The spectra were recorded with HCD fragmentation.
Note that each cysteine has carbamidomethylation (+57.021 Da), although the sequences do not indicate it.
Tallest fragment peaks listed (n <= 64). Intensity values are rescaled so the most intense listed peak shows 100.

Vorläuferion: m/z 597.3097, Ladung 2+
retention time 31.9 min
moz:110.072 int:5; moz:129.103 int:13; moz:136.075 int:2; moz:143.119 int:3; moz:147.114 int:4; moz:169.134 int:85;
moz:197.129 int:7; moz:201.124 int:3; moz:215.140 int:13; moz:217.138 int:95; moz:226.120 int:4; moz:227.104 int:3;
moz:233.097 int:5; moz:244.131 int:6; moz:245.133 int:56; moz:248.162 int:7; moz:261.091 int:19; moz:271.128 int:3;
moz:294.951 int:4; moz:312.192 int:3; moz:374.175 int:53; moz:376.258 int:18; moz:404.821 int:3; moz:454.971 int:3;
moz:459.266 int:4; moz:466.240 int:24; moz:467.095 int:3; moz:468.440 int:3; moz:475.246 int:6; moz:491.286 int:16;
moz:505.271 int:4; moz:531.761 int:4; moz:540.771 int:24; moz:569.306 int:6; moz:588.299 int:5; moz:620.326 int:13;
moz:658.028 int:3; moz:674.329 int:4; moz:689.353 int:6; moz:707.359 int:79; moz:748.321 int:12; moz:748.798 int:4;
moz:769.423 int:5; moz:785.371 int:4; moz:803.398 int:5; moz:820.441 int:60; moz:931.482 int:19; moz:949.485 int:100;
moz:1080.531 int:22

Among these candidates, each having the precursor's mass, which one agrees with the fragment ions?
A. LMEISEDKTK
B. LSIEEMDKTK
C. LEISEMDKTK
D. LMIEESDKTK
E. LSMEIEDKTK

Choice A, LMEISEDKTK. b and y ions matched in the spectrum: 13 for A, 7 for B, 6 for C, 10 for D and 8 for E.

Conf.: confident
Identified fragments: {"129.103": "y1-H2O", "147.114": "y1", "201.124": "internal-IS", "217.138": "a2", "233.097": "internal-ME-CO", "244.131": "internal-DK", "245.133": "b2", "248.162": "y2", "261.091": "internal-ME", "374.175": "b3", "376.258": "y3", "466.240": "y8-H2O++", "475.246": "y8++", "491.286": "y4", "531.761": "y9-H2O++", "540.771": "y9++", "588.299": "prec-H2O++", "620.326": "y5", "689.353": "y6-H2O", "707.359": "y6", "820.441": "y7", "931.482": "y8-H2O", "949.485": "y8", "1080.531": "y9"}